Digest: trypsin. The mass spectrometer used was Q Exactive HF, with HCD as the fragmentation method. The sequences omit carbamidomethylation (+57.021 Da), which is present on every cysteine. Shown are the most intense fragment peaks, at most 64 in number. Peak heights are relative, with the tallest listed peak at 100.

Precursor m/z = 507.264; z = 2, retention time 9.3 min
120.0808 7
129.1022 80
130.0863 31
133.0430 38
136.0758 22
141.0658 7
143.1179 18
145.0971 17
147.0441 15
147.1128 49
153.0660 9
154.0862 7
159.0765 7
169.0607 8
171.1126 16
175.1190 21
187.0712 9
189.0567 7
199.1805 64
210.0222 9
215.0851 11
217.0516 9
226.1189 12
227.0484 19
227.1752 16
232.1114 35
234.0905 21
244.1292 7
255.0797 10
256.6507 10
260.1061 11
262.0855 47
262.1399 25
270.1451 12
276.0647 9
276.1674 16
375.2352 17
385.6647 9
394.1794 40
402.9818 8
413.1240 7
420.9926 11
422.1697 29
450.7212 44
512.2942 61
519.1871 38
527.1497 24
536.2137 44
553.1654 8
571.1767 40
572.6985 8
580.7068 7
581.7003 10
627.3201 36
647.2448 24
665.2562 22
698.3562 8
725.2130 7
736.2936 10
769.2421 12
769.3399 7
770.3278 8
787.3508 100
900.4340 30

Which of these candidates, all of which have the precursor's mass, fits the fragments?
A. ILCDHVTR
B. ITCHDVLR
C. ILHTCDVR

Best fit: A

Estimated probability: 0.99
Marked peaks: 133.0430: Imm-C(cam), 175.1190: y1, 199.1805: a2, 227.1752: b2, 256.6507: y4^2+, 276.1674: y2, 375.2352: y3, 385.6647: y6-NH3^2+, 394.1794: y6^2+, 413.1240: int. CDH, 450.7212: y7^2+, 512.2942: y4, 627.3201: y5, 769.3399: y6-H2O, 770.3278: y6-NH3, 787.3508: y6, 900.4340: y7